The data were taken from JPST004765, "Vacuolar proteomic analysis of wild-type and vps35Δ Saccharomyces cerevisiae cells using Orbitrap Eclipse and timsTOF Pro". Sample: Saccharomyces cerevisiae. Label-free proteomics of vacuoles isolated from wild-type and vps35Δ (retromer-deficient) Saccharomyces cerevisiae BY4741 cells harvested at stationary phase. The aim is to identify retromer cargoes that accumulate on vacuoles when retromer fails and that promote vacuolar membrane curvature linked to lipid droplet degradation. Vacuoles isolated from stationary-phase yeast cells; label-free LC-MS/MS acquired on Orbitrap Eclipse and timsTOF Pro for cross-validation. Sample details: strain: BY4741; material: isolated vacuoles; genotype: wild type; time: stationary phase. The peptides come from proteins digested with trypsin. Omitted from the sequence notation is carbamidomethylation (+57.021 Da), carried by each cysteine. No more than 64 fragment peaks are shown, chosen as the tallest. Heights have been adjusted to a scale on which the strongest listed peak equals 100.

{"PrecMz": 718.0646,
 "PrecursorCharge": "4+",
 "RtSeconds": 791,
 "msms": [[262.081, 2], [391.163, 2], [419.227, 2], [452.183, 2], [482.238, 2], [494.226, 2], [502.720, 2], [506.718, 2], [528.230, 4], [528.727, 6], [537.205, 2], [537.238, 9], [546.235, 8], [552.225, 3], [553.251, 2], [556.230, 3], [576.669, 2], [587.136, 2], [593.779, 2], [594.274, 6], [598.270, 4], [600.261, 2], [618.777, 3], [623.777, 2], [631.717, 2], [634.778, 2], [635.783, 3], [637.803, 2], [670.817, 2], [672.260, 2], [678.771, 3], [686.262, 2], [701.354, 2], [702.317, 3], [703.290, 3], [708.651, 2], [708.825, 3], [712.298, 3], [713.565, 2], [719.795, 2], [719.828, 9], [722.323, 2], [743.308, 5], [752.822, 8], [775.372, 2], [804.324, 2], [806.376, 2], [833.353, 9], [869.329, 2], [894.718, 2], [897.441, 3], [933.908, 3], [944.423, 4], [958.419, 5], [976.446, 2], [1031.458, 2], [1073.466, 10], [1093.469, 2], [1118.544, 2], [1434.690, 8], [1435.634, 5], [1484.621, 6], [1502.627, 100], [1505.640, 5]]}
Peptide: VASSHGYSNTSLYPGSM(ox)NDWVSHGGDK
Reliability: probable
Alternatives: none close
Modifications: oxidation on M17 | Elemental formula: C122H177N35O44S | Error: -4.1 ppm | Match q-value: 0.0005 | Species: Saccharomyces cerevisiae | Residues whose order the peaks leave open: V1-H5, G6-Y7, S8-T10, G15-V21, S22-K27
Interpreted peaks: 600.261 y6 | 703.290 y13(2+) | 1502.627 y14 | 833.353 y15(2+) | 482.238 b5 | 702.317 b7 | 502.720 b10(2+) | 546.235 b11(2+) | 1484.621 y14-18 | 743.308 y14-17(2+) | 1073.466 b11-18 | 537.238 b11-18(2+) | 593.779 b12-18(2+) | 594.274 b12-17(2+) | 752.822 b15-17(2+) | 713.565 precursor-18(4+)